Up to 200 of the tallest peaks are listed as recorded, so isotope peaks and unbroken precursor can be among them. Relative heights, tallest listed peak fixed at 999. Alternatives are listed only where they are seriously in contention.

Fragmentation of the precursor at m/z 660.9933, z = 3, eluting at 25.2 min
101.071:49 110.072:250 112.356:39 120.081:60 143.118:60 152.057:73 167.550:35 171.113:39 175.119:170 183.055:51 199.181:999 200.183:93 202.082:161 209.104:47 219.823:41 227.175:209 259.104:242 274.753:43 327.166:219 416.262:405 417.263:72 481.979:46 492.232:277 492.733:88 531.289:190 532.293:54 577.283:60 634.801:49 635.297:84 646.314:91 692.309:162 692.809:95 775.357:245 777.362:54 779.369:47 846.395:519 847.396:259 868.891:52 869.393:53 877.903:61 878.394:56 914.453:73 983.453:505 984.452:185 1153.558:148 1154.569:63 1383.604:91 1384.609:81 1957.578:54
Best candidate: IISNGIDDGLHAEDDQLR
Probability: 99%
Lower-ranked matches: none close
Modified residues: none
Elemental formula: C82H133N25O32
Calculated mass: 1979.9548 Da
Bond coverage: 12 of 17
From protein: Klotho (KL, Q9UEF7)
Protein positions: 870-887
Protein's organism: Homo sapiens
Neutral mass: 1979.958 Da
Residues the ladder does not order: S3-N4, G5-I6, G9-L10, Q16-L17
Annotation: 175.12 = y1 +R, 416.26 = y3 +QL, 531.29 = y4 +D, 646.31 = y5 +D, 775.36 = y6 +E, 846.40 = y7 +A, 983.45 = y8 +H, 492.23 = y8²⁺, 1153.56 = y10 +GL, 577.28 = y10²⁺, 634.80 = y11²⁺ +D, 1383.60 = y12 +D, 692.31 = y12²⁺, 777.36 = y14²⁺ +GI, 877.90 = y16²⁺ +SN, 227.18 = b2 +II, 868.89 = y16-H2O²⁺, 199.18 = a2, 143.12 = internal-GI-CO, 171.11 = internal-GI, 202.08 = internal-SN, 209.10 = internal-HA, 259.10 = internal-SNG, 101.07 = imm(Q), 110.07 = imm(H), 200.18 = a2 isotope, 417.26 = y3 isotope, 492.73 = y8²⁺ isotope, 532.29 = y4 isotope, 692.81 = y12²⁺ isotope, 847.40 = y7 isotope, 869.39 = y16-H2O²⁺ isotope, 984.45 = y8 isotope, 1154.57 = y10 isotope, 1384.61 = y12 isotope

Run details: The origin of the sample is Homo sapiens. Peptide fragmentation: HCD.